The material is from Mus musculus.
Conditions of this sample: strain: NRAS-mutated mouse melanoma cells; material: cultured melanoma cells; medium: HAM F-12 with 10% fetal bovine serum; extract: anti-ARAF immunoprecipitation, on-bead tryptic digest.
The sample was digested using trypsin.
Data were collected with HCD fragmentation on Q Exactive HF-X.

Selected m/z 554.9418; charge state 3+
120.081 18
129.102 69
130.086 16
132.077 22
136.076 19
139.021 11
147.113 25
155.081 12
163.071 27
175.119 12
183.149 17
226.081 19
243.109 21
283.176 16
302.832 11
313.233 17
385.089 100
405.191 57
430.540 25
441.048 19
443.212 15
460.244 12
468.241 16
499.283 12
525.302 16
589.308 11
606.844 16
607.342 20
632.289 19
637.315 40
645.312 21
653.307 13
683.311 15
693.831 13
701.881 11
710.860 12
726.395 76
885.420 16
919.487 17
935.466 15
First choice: NQM[+15.9949]GPISPGKPMFSR
Conf.: 75%
Other possibilities: NQMGPISPGKPM[+15.9949]FSR (15%)
From protein: Constitutive coactivator of PPAR-gamma-like protein 2 (Fam120c, Q8C3F2); Residues: 430-444; Organism: Mus musculus; Neutral mass: 1661.804 Da
Annotated peaks (top candidate): 175.119 -> y1, 637.315 -> y5, 919.487 -> y8, 460.244 -> y8^2, 710.860 -> y13^2, 243.109 -> b2, 226.081 -> b2-NH3, 120.081 -> F immonium